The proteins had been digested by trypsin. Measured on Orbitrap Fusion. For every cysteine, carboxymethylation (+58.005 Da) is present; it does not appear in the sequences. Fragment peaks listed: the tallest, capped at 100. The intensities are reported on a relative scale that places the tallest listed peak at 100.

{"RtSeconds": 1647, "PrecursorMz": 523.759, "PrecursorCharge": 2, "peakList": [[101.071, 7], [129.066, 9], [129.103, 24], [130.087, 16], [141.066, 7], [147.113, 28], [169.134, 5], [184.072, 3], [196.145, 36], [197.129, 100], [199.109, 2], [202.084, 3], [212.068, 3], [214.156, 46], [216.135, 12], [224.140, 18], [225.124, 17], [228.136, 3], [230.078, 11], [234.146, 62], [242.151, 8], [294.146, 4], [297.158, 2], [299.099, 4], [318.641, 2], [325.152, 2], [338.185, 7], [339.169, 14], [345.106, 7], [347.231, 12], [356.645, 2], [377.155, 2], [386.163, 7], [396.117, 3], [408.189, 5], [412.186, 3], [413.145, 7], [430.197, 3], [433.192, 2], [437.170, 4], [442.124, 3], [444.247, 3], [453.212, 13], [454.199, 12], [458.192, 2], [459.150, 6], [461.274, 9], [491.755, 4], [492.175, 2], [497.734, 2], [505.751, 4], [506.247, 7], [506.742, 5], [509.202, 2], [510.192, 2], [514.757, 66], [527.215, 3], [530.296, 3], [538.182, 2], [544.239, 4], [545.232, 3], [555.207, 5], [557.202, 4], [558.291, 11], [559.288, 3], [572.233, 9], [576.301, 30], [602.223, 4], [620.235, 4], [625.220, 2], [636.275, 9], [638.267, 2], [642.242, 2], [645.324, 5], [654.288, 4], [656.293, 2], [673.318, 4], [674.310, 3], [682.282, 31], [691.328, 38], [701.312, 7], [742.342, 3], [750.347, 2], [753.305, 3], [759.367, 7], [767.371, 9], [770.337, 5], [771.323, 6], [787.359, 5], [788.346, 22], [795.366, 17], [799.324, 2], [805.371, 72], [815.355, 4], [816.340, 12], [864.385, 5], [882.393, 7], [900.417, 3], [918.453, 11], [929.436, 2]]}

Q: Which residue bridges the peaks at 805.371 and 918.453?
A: The distance between the peaks is 113.082, which fits the residue mass of leucine or isoleucine (L/I), 113.084.

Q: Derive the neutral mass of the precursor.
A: A neutral mass of 1045.503 Da follows from (m/z − 1.00728) × 2.

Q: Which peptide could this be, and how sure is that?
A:
1. QLNDS[Formyl]NLSK (0.90)

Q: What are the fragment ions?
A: 147.113 [y1+ +K], 234.146 [y2+ +S], 347.231 [y3+ +L], 461.274 [y4+ +N], 576.301 [y5+ +S[Formyl]], 691.328 [y6+ +D], 805.371 [y7+ +N], 918.453 [y8+ +L], 242.151 [b2+ +QL], 900.417 [b8+], 129.103 [y1-H2O+], 130.087 [y1-NH3+], 216.135 [y2-H2O+], 444.247 [y4-NH3+], 558.291 [y5-H2O+], 673.318 [y6-H2O+], 787.359 [y7-H2O+], 788.346 [y7-NH3+], 224.140 [b2-H2O+], 225.124 [b2-NH3+], 338.185 [b3-H2O+], 339.169 [b3-NH3+], 453.212 [b4-H2O+], 454.199 [b4-NH3+], 682.282 [b6-H2O+], 795.366 [b7-H2O+], 882.393 [b8-H2O+], 101.071 [a1+], 214.156 [a2+], 514.757 [precursor-H2O++], 202.084 [int. ND-CO], 228.136 [int. LN], 230.078 [int. ND], 345.106 [int. NDS[Formyl]], 430.197 [int. S[Formyl]NLS], 458.192 [int. LNDS[Formyl]], 459.150 [int. NDS[Formyl]N]

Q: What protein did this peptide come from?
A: Paramyosin (MEDL_24660, A0A8S3RM96), residues 195 to 203.

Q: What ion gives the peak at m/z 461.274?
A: The m/z 461.274 peak is y4+, meaning the last 4 residues (NLSK), charge 1+.

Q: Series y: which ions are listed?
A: y1, y2, y3, y4, y5, y6, y7 and y8.